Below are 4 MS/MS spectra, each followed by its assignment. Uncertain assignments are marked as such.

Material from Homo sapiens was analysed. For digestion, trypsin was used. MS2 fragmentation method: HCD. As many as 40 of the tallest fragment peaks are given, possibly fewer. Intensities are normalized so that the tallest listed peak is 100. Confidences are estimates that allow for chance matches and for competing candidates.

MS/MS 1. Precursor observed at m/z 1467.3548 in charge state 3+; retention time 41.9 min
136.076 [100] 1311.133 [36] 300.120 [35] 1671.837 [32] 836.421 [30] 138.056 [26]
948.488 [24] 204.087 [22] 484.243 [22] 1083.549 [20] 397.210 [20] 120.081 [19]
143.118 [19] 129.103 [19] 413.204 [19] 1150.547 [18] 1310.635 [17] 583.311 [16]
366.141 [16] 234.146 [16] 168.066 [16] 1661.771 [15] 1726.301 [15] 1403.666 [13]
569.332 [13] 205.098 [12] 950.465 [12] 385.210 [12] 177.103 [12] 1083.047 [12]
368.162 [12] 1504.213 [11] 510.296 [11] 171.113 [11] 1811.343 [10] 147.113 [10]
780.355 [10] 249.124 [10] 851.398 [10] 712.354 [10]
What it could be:
1. GFYPSDIAVEWESNGQPENN(deam)YKTTPPVLDSDGSFFLYSK [0.45]
2. GFYPSDIAVEWESNGQPEN(deam)NYKTTPPVLDSDGSFFLYSK [0.30]
3. GFYPSDIAVEWESN(deam)GQPENNYKTTPPVLDSDGSFFLYSK [0.05]
4. GFYPSDIAVEWESNGQPENNYKTTPPVLDSDGSFFLYSK via the M+1 peak [0.05]
Assigned peaks for the leading candidate:
136.076 [100][Imm-Y] 1311.133 [36][y_23²⁺+i] 300.120 [35][internal PSD] 1671.837 [32][y_15] 836.421 [30][y_15²⁺] 138.056 [26][n/a]
948.488 [24][y_8] 204.087 [22][n/a] 484.243 [22][internal PSDIA] 1083.549 [20][y_19²⁺+i] 397.210 [20][y_3] 120.081 [19][Imm-F]
143.118 [19][internal AV-CO] 129.103 [19][y_1-H2O] 413.204 [19][internal PSDI] 1150.547 [18][y_10] 1310.635 [17][y_23²⁺] 583.311 [16][internal PSDIAV]
366.141 [16][n/a] 234.146 [16][y_2] 168.066 [16][n/a] 1661.771 [15][n/a] 1726.301 [15][n/a] 1403.666 [13][n/a]
569.332 [13][n/a] 205.098 [12][b_2] 950.465 [12][b_9] 385.210 [12][n/a] 177.103 [12][a_2] 1083.047 [12][y_19²⁺]
368.162 [12][b_3] 1504.213 [11][n/a] 510.296 [11][y_4] 171.113 [11][internal AV] 1811.343 [10][n/a] 147.113 [10][y_1]
780.355 [10][b_7] 249.124 [10][n/a] 851.398 [10][b_8] 712.354 [10][n/a]

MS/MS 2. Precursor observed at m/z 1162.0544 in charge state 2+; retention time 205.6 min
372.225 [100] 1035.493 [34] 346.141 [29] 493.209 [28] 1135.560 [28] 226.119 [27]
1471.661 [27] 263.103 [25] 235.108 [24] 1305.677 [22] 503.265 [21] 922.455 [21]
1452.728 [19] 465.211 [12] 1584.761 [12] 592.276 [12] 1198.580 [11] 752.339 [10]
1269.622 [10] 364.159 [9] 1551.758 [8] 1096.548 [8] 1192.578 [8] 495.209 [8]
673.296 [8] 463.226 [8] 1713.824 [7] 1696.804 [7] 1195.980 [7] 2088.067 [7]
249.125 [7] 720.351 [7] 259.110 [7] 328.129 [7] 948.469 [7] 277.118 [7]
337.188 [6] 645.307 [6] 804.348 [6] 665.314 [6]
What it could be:
1. EFSFVQLSDAYSTGSSLMPQK via the M+1 peak [0.90]
Intensity explained: 57%
Assigned peaks:
372.225 [100][y_3] 1035.493 [34][b_9-H2O] 346.141 [29][b_3-H2O] 493.209 [28][b_4-H2O] 1135.560 [28][n/a] 226.119 [27][internal PQ]
1471.661 [27][y_14] 263.103 [25][n/a] 235.108 [24][internal FS] 1305.677 [22][n/a] 503.265 [21][y_4] 922.455 [21][n/a]
1452.728 [19][n/a] 465.211 [12][n/a] 1584.761 [12][y_15] 592.276 [12][b_5-H2O] 1198.580 [11][y_11] 752.339 [10][n/a]
1269.622 [10][y_12] 364.159 [9][n/a] 1551.758 [8][n/a] 1096.548 [8][n/a] 1192.578 [8][n/a] 495.209 [8][n/a]
673.296 [8][n/a] 463.226 [8][n/a] 1713.824 [7][n/a] 1696.804 [7][n/a] 1195.980 [7][n/a] 2088.067 [7][n/a]
249.125 [7][a_2] 720.351 [7][n/a] 259.110 [7][b_2-H2O] 328.129 [7][n/a] 948.469 [7][n/a] 277.118 [7][b_2]
337.188 [6][n/a] 645.307 [6][n/a] 804.348 [6][n/a] 665.314 [6][n/a]

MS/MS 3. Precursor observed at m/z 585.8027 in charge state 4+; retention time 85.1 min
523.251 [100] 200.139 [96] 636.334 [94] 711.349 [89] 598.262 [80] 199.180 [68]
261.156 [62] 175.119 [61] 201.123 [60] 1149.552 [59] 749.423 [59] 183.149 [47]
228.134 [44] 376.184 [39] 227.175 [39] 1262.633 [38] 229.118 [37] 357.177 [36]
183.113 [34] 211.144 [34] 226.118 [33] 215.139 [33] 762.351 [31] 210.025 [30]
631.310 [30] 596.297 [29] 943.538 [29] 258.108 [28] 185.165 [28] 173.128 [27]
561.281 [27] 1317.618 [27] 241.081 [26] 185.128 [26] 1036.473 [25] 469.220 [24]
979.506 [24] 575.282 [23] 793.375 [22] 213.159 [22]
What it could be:
1. IDQLEGDHQLIQEALIFDNK via the M+1 peak [0.90]
Intensity explained: 37%
Assigned peaks:
523.251 [100][y_4] 200.139 [96][n/a] 636.334 [94][y_5] 711.349 [89][n/a] 598.262 [80][n/a] 199.180 [68][n/a]
261.156 [62][y_2] 175.119 [61][n/a] 201.123 [60][a_2] 1149.552 [59][b_10] 749.423 [59][y_6] 183.149 [47][n/a]
228.134 [44][n/a] 376.184 [39][y_3] 227.175 [39][n/a] 1262.633 [38][b_11] 229.118 [37][b_2] 357.177 [36][b_3]
183.113 [34][n/a] 211.144 [34][n/a] 226.118 [33][n/a] 215.139 [33][n/a] 762.351 [31][n/a] 210.025 [30][n/a]
631.310 [30][n/a] 596.297 [29][n/a] 943.538 [29][n/a] 258.108 [28][n/a] 185.165 [28][n/a] 173.128 [27][n/a]
561.281 [27][n/a] 1317.618 [27][n/a] 241.081 [26][n/a] 185.128 [26][n/a] 1036.473 [25][b_9] 469.220 [24][n/a]
979.506 [24][n/a] 575.282 [23][b_10²⁺] 793.375 [22][n/a] 213.159 [22][n/a]

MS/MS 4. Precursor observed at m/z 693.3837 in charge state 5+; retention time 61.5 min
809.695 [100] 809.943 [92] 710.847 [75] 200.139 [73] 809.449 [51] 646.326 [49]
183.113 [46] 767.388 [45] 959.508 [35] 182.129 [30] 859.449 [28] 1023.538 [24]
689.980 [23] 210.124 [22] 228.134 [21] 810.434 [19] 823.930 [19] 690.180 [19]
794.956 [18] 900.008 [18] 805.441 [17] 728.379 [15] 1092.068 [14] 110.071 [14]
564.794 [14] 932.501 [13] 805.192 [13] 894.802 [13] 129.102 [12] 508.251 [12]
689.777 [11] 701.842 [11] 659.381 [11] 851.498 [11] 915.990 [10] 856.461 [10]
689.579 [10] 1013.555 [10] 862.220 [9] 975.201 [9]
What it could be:
1. QVPTLKIDGITIHQSLAIIEYLEEMRPTPR via the M+1 peak [0.90]
Intensity explained: 58%
Assigned peaks:
809.695 [100][n/a] 809.943 [92][n/a] 710.847 [75][y_11²⁺] 200.139 [73][a_2] 809.449 [51][n/a] 646.326 [49][y_10²⁺]
183.113 [46][n/a] 767.388 [45][y_12²⁺] 959.508 [35][y_16²⁺] 182.129 [30][n/a] 859.449 [28][y_14²⁺] 1023.538 [24][y_17²⁺]
689.980 [23][p-NH3⁵⁺+i] 210.124 [22][b_2-H2O] 228.134 [21][b_2] 810.434 [19][n/a] 823.930 [19][y_13²⁺] 690.180 [19][p-NH3⁵⁺+2i]
794.956 [18][n/a] 900.008 [18][b_17-NH3²⁺] 805.441 [17][n/a] 728.379 [15][y_18³⁺] 1092.068 [14][y_18²⁺] 110.071 [14][Imm-H]
564.794 [14][y_9²⁺] 932.501 [13][y_24³⁺] 805.192 [13][n/a] 894.802 [13][y_23³⁺] 129.102 [12][n/a] 508.251 [12][y_8²⁺]
689.777 [11][p-NH3⁵⁺] 701.842 [11][y_11-H2O²⁺] 659.381 [11][n/a] 851.498 [11][n/a] 915.990 [10][y_15²⁺] 856.461 [10][y_22³⁺]
689.579 [10][p-H2O⁵⁺] 1013.555 [10][n/a] 862.220 [9][n/a] 975.201 [9][y_25³⁺]